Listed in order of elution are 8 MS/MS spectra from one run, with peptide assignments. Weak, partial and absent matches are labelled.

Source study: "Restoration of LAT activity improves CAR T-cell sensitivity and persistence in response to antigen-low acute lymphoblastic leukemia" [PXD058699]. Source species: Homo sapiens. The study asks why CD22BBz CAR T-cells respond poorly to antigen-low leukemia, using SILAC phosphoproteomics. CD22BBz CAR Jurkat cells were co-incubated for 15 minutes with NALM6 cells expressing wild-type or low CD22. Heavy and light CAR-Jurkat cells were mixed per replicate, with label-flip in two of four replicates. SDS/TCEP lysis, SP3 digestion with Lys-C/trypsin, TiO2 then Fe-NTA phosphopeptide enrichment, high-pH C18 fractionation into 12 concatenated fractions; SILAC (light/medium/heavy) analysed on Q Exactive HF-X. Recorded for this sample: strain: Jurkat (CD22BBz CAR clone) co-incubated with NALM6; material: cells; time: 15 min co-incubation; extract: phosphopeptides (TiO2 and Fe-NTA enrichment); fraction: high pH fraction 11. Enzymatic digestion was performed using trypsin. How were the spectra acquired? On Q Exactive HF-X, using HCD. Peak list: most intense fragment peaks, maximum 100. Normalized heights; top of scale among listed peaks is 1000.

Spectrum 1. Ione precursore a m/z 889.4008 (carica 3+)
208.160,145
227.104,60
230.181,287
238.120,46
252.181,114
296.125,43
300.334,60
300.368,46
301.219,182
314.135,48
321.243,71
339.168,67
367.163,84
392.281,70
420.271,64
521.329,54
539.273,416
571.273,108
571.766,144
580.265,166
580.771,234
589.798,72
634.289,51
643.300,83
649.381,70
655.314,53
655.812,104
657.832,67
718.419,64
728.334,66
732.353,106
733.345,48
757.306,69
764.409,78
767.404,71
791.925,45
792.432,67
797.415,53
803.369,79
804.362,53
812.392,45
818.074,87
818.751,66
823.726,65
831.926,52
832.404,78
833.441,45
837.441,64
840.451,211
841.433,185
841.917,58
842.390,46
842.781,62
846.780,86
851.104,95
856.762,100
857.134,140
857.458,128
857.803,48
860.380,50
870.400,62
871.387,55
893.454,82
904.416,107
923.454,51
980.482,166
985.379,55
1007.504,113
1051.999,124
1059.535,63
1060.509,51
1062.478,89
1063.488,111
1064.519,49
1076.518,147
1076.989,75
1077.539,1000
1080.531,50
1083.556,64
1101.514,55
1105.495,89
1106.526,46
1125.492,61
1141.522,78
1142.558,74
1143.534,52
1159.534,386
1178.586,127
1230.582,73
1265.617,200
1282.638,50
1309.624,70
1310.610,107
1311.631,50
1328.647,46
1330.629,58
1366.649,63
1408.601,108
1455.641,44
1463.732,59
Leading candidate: APK[Label:2H(4)]PPTDGS[Phospho]TS[Phospho]PTSTPSEDQEALGK[Label:2H(4)] [40%] / APK[Label:2H(4)]PPT[Phospho]DGSTS[Phospho]PTSTPSEDQEALGK[Label:2H(4)] [25%] / APK[Label:2H(4)]PPTDGST[Phospho]S[Phospho]PTSTPSEDQEALGK[Label:2H(4)] [15%] / APK[Label:2H(4)]PPTDGS[Phospho]T[Phospho]SPTSTPSEDQEALGK[Label:2H(4)] [10%]
From protein: Lysine-specific demethylase 2B (KDM2B, Q8NHM5) | Organism: Homo sapiens
Peak labels (top candidate):
y2: 208.160
int. PTD-H2O: 296.125
b3: 301.219
int. PTD: 314.135
y3: 321.243
y4: 392.281
y5: 521.329
y10++: 539.273
int. PTSTPS: 571.273
y11++: 589.798
y6: 649.381
y7: 764.409
b9-H3PO4: 837.441
y8: 893.454
y9: 980.482
y10-H2O: 1059.535
y10-NH3: 1060.509
y10: 1077.539
b11-H3PO4: 1105.495
y11: 1178.586
y12: 1265.617
y14: 1463.732

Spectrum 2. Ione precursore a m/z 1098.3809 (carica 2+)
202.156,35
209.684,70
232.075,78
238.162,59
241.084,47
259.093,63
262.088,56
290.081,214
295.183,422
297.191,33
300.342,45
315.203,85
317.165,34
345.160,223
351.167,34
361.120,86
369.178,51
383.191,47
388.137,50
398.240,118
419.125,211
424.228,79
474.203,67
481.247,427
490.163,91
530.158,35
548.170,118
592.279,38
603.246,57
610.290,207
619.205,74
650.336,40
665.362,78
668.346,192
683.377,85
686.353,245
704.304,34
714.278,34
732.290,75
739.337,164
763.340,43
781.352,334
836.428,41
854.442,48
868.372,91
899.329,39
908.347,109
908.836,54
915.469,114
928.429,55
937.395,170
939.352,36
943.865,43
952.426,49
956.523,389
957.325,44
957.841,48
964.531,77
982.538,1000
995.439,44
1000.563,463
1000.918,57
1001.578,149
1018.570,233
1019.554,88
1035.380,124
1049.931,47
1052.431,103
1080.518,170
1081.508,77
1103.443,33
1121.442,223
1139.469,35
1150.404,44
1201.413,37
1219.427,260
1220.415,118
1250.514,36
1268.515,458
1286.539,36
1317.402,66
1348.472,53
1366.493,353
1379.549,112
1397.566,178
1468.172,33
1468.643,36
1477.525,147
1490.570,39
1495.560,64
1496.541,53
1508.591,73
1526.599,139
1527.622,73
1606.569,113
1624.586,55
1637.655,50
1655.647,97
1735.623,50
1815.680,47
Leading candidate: IAC[Carbamidomethyl]EEEFS[Phospho]DS[Phospho]EEEGEGGR[Label:13C(6)] [99%]
Mods: carbamidomethylation on C3, phosphorylation on S8, phosphorylation on S10 and a heavy SILAC label on R18 | Molecular formula: C74[13C]6H122N22O44P2S | Bonds covered: 14 of 17 | From protein: Histone deacetylase 1 (HDAC1, Q13547) | Organism: Homo sapiens
Peak labels:
y2: 238.162
y3: 295.183
a3: 317.165
b3: 345.160
int. AC[Carbamidomethyl]E: 361.120
int. EEE: 388.137
int. C[Carbamidomethyl]EE: 419.125
y4: 424.228
b4: 474.203
y5: 481.247
int. AC[Carbamidomethyl]EE: 490.163
int. C[Carbamidomethyl]EEE: 548.170
y6-H2O: 592.279
b5: 603.246
y6: 610.290
b6-H2O: 714.278
b6: 732.290
y7: 739.337
y8: 868.372
y9-H3PO4: 937.395
y16-H3PO4++: 957.325
y9: 1035.380
y10-H3PO4: 1052.431
y10: 1150.404
y11-H3PO4: 1219.427
y11: 1317.402
y12-H3PO4: 1366.493
y14-H3PO4: 1624.586

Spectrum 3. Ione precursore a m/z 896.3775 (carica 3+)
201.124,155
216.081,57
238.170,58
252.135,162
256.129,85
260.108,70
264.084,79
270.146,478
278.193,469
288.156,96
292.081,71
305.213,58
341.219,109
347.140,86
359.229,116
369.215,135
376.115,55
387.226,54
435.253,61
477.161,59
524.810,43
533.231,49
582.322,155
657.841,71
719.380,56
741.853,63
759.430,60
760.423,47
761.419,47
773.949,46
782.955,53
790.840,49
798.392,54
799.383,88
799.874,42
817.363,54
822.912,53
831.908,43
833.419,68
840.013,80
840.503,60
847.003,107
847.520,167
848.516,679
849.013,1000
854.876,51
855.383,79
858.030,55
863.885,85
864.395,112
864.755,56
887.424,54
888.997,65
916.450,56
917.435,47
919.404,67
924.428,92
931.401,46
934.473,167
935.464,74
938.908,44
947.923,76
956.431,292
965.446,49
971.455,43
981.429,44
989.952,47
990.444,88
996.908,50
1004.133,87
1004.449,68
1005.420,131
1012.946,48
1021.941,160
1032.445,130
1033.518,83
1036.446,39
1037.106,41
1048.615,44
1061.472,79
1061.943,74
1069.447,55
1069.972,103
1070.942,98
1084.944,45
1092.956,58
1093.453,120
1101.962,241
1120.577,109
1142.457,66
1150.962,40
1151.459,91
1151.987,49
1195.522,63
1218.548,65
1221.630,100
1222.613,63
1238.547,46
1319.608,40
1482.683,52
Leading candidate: LSSVC[Carbamidomethyl]MGQEDNM[Oxidation]TSVTNHFS[Phospho]QSK[Label:2H(4)] [75%] / LSSVC[Carbamidomethyl]MGQEDNM[Oxidation]TSVTNHFSQS[Phospho]K[Label:2H(4)] [25%]
From protein: E3 ubiquitin-protein ligase RAD18 (RAD18, Q9NS91) | Organism: Homo sapiens
Peak labels (top candidate):
b2: 201.124
y2: 238.170
b3-H2O: 270.146
b3: 288.156
int. SVC[Carbamidomethyl]: 347.140
a4: 359.229
b4-H2O: 369.215
b4: 387.226
y4-H3PO4: 435.253
int. C[Carbamidomethyl]MGQ: 477.161
y4: 533.231
y5-H3PO4: 582.322
y6-H3PO4: 719.380
y13-H3PO4++: 741.853
y13++: 790.840
y14-H3PO4++: 799.383
y6: 817.363
y7-H3PO4: 833.419
y15-H3PO4++: 863.885
y7: 931.401
y8-H3PO4: 934.473
y17-H3PO4++: 956.431
y17-NH3++: 996.908
y17++: 1005.420
y18-H3PO4++: 1021.941
y8: 1032.445
y18-H2O++: 1061.943
b19-NH3++: 1069.447
y18++: 1070.942
y19-H3PO4++: 1101.962
y10-H3PO4: 1120.577
y19-NH3++: 1142.457
y19++: 1150.962
y19++ 13C: 1151.459
y10: 1218.548
y11-H3PO4: 1221.630
y22-H3PO4++: 1238.547
y11: 1319.608
y13-H3PO4: 1482.683

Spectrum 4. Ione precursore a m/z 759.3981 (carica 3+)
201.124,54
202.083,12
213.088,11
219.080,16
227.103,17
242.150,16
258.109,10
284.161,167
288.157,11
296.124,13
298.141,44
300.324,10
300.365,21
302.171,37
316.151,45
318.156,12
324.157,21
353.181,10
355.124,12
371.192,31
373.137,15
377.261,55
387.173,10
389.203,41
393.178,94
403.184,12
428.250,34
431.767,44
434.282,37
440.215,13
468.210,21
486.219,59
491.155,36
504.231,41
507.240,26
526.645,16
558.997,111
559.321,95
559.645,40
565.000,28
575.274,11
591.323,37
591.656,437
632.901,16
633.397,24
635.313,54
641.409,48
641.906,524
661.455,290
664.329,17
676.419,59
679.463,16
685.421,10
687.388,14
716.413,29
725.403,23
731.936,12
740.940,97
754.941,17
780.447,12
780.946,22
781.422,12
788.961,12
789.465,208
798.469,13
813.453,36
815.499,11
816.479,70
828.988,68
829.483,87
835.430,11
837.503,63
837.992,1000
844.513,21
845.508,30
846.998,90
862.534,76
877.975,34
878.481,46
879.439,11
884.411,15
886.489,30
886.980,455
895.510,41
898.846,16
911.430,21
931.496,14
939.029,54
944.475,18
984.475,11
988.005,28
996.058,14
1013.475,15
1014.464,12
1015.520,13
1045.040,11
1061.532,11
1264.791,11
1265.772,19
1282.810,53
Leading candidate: TSISDPPES[Phospho]PPLLPPR[Label:13C(6)]EPVR[Label:13C(6)] [90%]
Mods: phosphorylation on S9, a heavy SILAC label on R16 and a heavy SILAC label on R20 | Molecular formula: C85[13C]12H159N26O34P | Bonds covered: 7 of 19 | From protein: Son of sevenless homolog 1 (SOS1, Q07889) | Organism: Homo sapiens
Peak labels:
int. SI: 201.124
int. DP: 213.088
int. PE: 227.103
b3-H2O: 284.161
int. SIS: 288.157
int. ISD-H2O: 298.141
b3: 302.171
int. ISD: 316.151
int. PPE: 324.157
b4-H2O: 371.192
y3: 377.261
b4: 389.203
int. SISD: 403.184
y7++: 431.767
b5-H2O: 486.219
int. PPES[Phospho]: 491.155
b5: 504.231
y11-H2O++: 632.901
y11-NH3++: 633.397
y11++: 641.906
y12-H3PO4++: 676.419
y12-H2O++: 716.413
y12++: 725.403
y13-H3PO4++: 740.940
y13-NH3++: 781.422
y14-H3PO4++: 789.465
y15-H3PO4++: 837.992
y7-H2O: 844.513
y7-NH3: 845.508
y7: 862.534
y15-H2O++: 877.975
y15-NH3++: 878.481
y15++: 886.980
y16-H3PO4++: 895.510
y17-H3PO4++: 939.029
y17++: 988.005
y11-H2O: 1264.791
y11-NH3: 1265.772
y11: 1282.810

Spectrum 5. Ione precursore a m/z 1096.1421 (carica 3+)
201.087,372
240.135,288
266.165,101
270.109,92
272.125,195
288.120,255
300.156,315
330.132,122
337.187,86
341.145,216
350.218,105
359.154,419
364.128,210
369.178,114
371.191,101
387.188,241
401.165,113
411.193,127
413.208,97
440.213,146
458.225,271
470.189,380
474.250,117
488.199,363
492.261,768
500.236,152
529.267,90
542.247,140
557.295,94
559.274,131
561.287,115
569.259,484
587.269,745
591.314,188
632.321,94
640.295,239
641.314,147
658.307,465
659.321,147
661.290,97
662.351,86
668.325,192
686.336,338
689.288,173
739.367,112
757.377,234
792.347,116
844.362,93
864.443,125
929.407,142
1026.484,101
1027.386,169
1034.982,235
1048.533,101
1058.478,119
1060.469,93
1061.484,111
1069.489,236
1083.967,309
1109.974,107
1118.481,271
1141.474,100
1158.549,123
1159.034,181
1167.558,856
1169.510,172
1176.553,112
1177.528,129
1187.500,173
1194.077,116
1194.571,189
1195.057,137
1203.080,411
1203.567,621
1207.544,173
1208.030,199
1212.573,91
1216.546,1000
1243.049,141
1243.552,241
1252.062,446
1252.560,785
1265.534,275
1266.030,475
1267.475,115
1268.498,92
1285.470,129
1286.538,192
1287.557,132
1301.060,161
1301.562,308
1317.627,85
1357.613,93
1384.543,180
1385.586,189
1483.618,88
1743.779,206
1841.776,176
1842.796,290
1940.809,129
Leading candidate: VSAEAEVAPVS[Phospho]PEVTQEVVEEHC[Carbamidomethyl]AS[Phospho]PEDK[Label:2H(4)] [99%]
Mods: phosphorylation on S11, carbamidomethylation on C23, phosphorylation on S25 and a SILAC label on K29 | Molecular formula: C131H206[2H]4N34O58P2S | Bonds covered: 15 of 28 | From protein: Microtubule-associated protein 1B (MAP1B, P46821) | Organism: Homo sapiens
Peak labels:
int. AE: 201.087
b3-H2O: 240.135
y2: 266.165
int. SAE-H2O: 270.109
int. AEA: 272.125
int. SAE: 288.120
int. AEV: 300.156
y5++: 330.132
int. TQE-H2O: 341.145
int. TQE: 359.154
int. PVS[Phospho]: 364.128
b4-H2O: 369.178
int. AEVA: 371.191
b4: 387.188
int. AEAE: 401.165
b5-H2O: 440.213
b5: 458.225
y4-H2O: 474.250
y4: 492.261
a6: 559.274
y5-H3PO4: 561.287
b6-H2O: 569.259
b6: 587.269
y6-H3PO4: 632.321
b7-H2O: 668.325
b7: 686.336
int. PVS[Phospho]PEV: 689.288
b8-H2O: 739.367
b8: 757.377
y7-H3PO4: 792.347
y8-H3PO4: 929.407
y8: 1027.386
y18-H3PO4++: 1034.982
y18++: 1083.967
y19-H3PO4++: 1118.481
y10-H3PO4: 1187.500
y21-H3PO4++: 1216.546
y22-H3PO4++: 1252.062
y22-H3PO4++ 13C: 1252.560
y21++: 1265.534
y21++ 13C: 1266.030
y10-H2O: 1267.475
y10: 1285.470
y11: 1384.543
y12: 1483.618
y15-H3PO4: 1743.779
y15: 1841.776
y16: 1940.809

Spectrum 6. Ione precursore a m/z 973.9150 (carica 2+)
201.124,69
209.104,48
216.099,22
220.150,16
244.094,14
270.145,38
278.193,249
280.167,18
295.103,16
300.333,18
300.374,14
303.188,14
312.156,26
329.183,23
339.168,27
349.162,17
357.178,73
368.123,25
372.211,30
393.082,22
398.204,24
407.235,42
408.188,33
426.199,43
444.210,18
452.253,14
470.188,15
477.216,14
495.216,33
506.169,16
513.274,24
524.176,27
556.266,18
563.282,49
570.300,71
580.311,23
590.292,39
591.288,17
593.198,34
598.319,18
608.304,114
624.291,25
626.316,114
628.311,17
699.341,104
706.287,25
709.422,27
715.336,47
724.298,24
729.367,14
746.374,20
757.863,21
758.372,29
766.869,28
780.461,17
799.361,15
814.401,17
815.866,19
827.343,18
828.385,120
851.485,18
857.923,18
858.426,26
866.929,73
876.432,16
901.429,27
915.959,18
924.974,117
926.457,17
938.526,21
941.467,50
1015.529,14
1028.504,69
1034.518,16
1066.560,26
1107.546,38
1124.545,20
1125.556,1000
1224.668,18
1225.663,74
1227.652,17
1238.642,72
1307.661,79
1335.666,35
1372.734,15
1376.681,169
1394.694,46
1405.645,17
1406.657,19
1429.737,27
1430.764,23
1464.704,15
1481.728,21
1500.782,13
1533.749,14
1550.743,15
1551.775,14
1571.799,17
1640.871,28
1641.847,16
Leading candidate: TVS[Phospho]SSS[Phospho]LPSLEEYEPR[Label:13C(6)] [95%]
Mods: phosphorylation on S3, phosphorylation on S6 and a heavy SILAC label on R16 | Molecular formula: C70[13C]6H123N19O36P2 | Bonds covered: 12 of 15 | From protein: Probable helicase with zinc finger domain (HELZ, P42694) | Organism: Homo sapiens
Peak labels:
b2: 201.124
b3-H3PO4: 270.145
y2: 278.193
b4-H3PO4: 357.178
b3: 368.123
y3: 407.235
b5-H3PO4: 444.210
b5-H2O: 524.176
int. PSLEE: 556.266
y9++: 563.282
y4: 570.300
y5: 699.341
b7-H3PO4: 724.298
y6: 828.385
y7: 941.467
y8: 1028.504
y9-H2O: 1107.546
y9: 1125.556
y10: 1238.642
y11-H3PO4: 1307.661
y12-H3PO4: 1394.694
y11: 1405.645
y11 13C: 1406.657
y13-H3PO4: 1481.728

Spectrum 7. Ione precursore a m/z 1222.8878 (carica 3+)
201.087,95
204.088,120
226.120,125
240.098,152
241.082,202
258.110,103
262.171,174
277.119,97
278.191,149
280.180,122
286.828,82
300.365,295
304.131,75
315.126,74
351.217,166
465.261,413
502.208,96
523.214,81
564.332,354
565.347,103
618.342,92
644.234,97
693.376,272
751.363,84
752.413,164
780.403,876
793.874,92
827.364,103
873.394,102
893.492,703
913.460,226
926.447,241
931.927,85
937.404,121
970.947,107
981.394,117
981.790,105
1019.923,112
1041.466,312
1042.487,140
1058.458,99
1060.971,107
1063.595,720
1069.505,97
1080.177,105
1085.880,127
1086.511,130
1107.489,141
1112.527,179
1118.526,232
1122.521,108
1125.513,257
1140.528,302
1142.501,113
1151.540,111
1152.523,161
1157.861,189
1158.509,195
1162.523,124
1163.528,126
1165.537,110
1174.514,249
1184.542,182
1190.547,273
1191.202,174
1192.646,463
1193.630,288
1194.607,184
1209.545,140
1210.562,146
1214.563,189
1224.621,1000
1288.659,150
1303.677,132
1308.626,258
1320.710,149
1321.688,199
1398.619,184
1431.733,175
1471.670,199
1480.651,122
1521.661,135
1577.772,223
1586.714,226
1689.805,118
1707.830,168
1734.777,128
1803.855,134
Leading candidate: YTEEGK[Label:2H(4)]DVDVS[Phospho]VYDFEEEQQEGLLSEVNAEK[Label:2H(4)] [99%]
Mods: a SILAC label on K6, phosphorylation on S11 and a SILAC label on K31 | Molecular formula: C154H225[2H]8N36O65P | Bonds covered: 15 of 30 | From protein: Transcriptional repressor CTCF (CTCF, P49711) | Organism: Homo sapiens
Peak labels:
int. AE: 201.087
int. EQ-H2O: 240.098
int. EQ: 258.110
y2-H2O: 262.171
int. FE: 277.119
y2: 280.180
y3: 351.217
y4: 465.261
y5: 564.332
y6: 693.376
y7: 780.403
b14-H3PO4++: 793.874
b7: 827.364
y8: 893.492
b8: 926.447
b16-H3PO4++: 931.927
b9: 1041.466
b18-H3PO4++: 1060.971
y10: 1063.595
b10-H2O: 1122.521
b10: 1140.528
y11: 1192.646
b11-H3PO4: 1209.545
y12-NH3: 1303.677
b12-H3PO4: 1308.626
y12: 1320.710
y13-NH3: 1431.733
b13-H3PO4: 1471.670
y14: 1577.772
b14-H3PO4: 1586.714
y15-NH3: 1689.805

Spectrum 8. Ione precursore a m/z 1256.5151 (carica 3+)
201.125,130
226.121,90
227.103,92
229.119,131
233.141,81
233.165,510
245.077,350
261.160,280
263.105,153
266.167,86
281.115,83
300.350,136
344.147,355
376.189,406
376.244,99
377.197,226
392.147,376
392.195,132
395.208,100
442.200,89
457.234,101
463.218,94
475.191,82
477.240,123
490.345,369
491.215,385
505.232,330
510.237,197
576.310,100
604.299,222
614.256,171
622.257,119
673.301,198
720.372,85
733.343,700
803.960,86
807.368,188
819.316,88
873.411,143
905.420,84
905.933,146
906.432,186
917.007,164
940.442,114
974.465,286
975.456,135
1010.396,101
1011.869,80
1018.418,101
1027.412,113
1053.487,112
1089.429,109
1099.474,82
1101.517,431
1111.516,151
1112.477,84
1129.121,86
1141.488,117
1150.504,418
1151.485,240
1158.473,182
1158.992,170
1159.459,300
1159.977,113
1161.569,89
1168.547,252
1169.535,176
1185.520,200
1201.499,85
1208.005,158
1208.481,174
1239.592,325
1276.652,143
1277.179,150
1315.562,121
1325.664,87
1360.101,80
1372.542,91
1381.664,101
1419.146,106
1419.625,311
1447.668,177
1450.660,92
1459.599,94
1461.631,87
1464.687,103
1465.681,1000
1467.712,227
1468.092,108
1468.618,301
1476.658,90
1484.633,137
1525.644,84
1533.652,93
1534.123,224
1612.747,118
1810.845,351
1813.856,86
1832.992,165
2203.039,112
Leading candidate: IFDEVMGC[Carbamidomethyl]FSDS[Phospho]PPQS[Phospho]PTFPEAGHTSLYDEDK[Label:2H(4)] [65%] / IFDEVMGC[Carbamidomethyl]FS[Phospho]DSPPQS[Phospho]PTFPEAGHTSLYDEDK[Label:2H(4)] [35%]
From protein: Acetyl-CoA carboxylase 1 (ACACA, Q13085) | Organism: Homo sapiens
Peak labels (top candidate):
int. SL: 201.125
int. PQ: 226.121
int. PE: 227.103
int. EV: 229.119
a2: 233.165
int. DE: 245.077
b2: 261.160
int. FD: 263.105
y2: 266.167
int. DEV: 344.147
b3: 376.189
y3-H2O: 377.197
int. FDE: 392.147
y3: 395.208
int. DEVM: 475.191
int. FDEV: 491.215
b4: 505.232
y4: 510.237
a5: 576.310
b5: 604.299
y5: 673.301
y13++: 733.343
y7: 873.411
y16++: 905.933
y16++ 13C: 906.432
y17-H3PO4++: 940.442
y8: 974.465
b9: 1099.474
y20-H3PO4++: 1101.517
y9: 1111.516
y20++: 1150.504
y10: 1168.547
y11: 1239.592
y13-H2O: 1447.668
y13: 1465.681
y27-H3PO4++: 1533.652
y14: 1612.747
y16: 1810.845